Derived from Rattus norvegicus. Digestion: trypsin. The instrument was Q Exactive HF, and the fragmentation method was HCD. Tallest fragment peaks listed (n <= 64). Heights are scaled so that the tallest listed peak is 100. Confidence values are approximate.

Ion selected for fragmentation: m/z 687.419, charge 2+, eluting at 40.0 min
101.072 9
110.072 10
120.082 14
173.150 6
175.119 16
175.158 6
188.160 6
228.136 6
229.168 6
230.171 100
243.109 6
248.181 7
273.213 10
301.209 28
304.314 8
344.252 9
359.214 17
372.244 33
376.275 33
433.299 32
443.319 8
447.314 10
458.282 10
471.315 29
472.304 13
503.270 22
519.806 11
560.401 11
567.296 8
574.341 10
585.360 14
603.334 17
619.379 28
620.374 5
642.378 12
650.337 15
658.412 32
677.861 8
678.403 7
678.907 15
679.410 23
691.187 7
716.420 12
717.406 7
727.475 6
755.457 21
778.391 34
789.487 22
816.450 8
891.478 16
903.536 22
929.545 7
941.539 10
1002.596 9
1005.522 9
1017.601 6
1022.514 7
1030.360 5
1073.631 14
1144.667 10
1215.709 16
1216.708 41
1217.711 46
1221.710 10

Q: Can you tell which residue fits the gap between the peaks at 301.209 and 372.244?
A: A residue mass of 71.037, that of alanine (A), matches the observed gap of 71.035.

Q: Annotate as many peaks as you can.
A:
376.28,y1 +K[TMT6plex]
433.30,y2 +G
619.38,y3 +W
789.49,y5 +GL
903.54,y6 +N
1002.60,y7 +V
1073.63,y8 +A
301.21,b1 +[TMT6plex]-A
372.24,b2 +A
471.32,b3 +V
585.36,b4 +N
642.38,b5 +G
755.46,b6 +L
941.54,b7 +W
273.21,a1
344.25,a2
443.32,a3
678.91,p-NH3²⁺
230.17,intact tag
679.41,p-NH3²⁺ 13C

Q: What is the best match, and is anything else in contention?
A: [TMT6plex]-AAVNGLWGK[TMT6plex] (99%)

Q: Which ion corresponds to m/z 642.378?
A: m/z 642.378, ion b5, the first 5 residues (AAVNG), charge 1+.